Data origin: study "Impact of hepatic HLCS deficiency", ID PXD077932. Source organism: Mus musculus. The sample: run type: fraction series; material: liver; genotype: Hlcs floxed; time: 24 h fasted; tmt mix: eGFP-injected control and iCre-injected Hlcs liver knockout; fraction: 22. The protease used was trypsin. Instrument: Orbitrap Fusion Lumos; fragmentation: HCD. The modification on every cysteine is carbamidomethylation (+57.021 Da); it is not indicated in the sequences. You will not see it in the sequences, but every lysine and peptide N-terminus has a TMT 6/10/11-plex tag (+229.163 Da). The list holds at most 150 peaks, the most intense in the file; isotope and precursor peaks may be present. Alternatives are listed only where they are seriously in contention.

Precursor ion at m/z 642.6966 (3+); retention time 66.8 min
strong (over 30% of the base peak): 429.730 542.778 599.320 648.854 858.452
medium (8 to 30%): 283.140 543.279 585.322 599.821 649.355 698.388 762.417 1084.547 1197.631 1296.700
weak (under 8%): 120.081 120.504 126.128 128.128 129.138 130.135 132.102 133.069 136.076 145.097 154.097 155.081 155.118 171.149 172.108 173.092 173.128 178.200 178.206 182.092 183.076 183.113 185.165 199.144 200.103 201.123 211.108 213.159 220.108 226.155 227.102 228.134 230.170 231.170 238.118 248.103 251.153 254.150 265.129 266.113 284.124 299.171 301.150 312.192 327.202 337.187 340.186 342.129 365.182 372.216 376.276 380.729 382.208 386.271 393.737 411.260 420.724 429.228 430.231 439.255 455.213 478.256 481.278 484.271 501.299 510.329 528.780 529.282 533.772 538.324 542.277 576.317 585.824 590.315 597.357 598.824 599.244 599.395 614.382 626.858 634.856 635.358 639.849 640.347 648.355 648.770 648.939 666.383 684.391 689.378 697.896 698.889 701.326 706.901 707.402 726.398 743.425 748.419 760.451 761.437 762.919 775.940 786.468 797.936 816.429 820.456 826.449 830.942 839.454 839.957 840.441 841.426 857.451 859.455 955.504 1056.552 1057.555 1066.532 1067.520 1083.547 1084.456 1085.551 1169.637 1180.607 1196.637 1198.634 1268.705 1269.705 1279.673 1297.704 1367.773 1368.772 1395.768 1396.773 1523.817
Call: RDIEDPEIVVQATVL [confident, 99%]
Modifications: only the fixed ones | Theoretical neutral mass: 1925.0672 Da | Cleavages seen: 14 of 14 | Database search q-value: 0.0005 | Taxon: Mus musculus
Peak identities: 599.320 b8^2+ | 648.854 b9^2+ | 542.778 b7^2+ | 429.730 b5^2+ | 858.452 b5 | 1084.547 b7 | 698.388 b10^2+ | 1197.631 b8 | 649.355 b9^2+ iso1 | 599.821 b8^2+ iso1 | 1296.700 b9 | 762.417 b11^2+ | 543.279 b7^2+ iso1 | 283.140 int(QAT-H2O) | 1395.768 b10 | 228.134 int(VQ) | 430.231 b5^2+ iso1 | 1268.705 a9 | 859.455 b5 iso1 | 231.170 y2 | 173.128 int(TV-CO) | 439.255 int(PEIV) | 1367.773 a10 | 340.186 int(PEI) | 841.426 b5-NH3 | 1085.551 b7 iso1 | 839.454 b13-H2O^2+ | 698.889 b10^2+ iso1 | 1169.637 a8 | 1198.634 b8 iso1 | 227.102 int(PE) | 743.425 b4 | 501.299 b2 | 1056.552 a7 | 762.919 b11^2+ iso1 | 797.936 b12^2+ | 478.256 b6^2+ | 1297.704 b9 iso1 | 155.081 int(AT-H2O) | 201.123 int(TV) | 840.441 b5-H2O | 200.103 int(QA) | 538.324 int(PEIVV) | 1067.520 b7-NH3 | 171.149 int(VV-CO) | 372.216 b4^2+ | 639.849 b9-H2O^2+ | 590.315 b8-H2O^2+ | 1396.773 b10 iso1 | 666.383 int(PEIVVQ) | 839.957 b13-H2O^2+ iso1 | 299.171 int(VQA) | 132.102 y1 | 199.144 int(VV) | 1180.607 b8-NH3 | 420.724 b5-H2O^2+ | 251.153 b2^2+ | 327.202 int(VVQ) | 1269.705 a9 iso1 | 173.092 int(AT) | 126.128 reporter | 726.398 b4-NH3 | 301.150 int(QAT) | 533.772 b7-H2O^2+ | 213.159 y2-H2O | 386.271 b1 | 130.135 reporter | 1368.772 a10 iso1 | 484.271 b2-NH3 | 172.108 int(QA-CO) | 230.170 tag ion | 597.357 b3-NH3 | 614.382 b3 | 129.138 reporter | 1066.532 b7-H2O | 342.129 int(EDP) | 640.347 b9-H2O^2+ iso1 | 1057.555 a7 iso1 | 1523.817 b11 | 1279.673 b9-NH3 | 128.128 reporter | 183.113 int(TV-H2O) | 955.504 b6 | 455.213 int(IEDP) | 145.097 int(AT-CO) | 689.378 b10-H2O^2+